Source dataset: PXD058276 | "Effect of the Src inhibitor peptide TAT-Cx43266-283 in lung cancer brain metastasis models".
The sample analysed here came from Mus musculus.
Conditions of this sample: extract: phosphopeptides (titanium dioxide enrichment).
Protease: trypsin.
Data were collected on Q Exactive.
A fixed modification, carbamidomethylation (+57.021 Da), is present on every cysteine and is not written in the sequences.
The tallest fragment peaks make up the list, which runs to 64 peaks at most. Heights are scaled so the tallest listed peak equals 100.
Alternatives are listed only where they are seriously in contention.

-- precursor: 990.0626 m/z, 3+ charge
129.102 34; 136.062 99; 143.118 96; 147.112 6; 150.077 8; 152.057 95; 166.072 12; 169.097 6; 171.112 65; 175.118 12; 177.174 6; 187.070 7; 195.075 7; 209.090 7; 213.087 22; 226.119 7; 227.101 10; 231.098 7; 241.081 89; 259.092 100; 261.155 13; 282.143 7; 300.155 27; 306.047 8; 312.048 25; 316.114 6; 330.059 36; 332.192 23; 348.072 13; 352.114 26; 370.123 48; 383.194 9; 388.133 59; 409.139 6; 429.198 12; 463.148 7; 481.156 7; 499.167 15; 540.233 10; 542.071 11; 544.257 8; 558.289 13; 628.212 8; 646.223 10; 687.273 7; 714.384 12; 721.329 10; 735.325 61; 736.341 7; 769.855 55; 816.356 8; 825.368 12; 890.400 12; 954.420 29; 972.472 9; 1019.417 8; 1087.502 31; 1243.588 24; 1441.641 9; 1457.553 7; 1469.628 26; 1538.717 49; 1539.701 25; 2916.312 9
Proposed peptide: GLEEEEEEEEEPS[+79.9663]EGVDEERPEAGGK (confident)
Calculated monoisotopic mass: 2967.1666 Da
Precursor error: -0.2 ppm
Bond coverage: 11 of 25
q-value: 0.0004
Protein: GRB10-interacting GYF protein 1 (Gigyf1, Q99MR1)
Neutral mass: 2967.166 Da
What each peak is: 129.102 y1-18, 143.118 a2, 147.112 y1, 171.112 b2, 261.155 y3, 282.143 b3-18, 300.155 b3, 332.192 y4, 370.123 internal EEE-18, 388.133 internal EEE, 429.198 b4, 540.233 b5-18, 544.257 y10^2+, 558.289 y6, 714.384 y7, 721.329 y14-98^2+, 769.855 y15-98^2+, 972.472 y9, 1087.502 y10, 1243.588 y12, 1441.641 y14-98, 1538.717 y15-98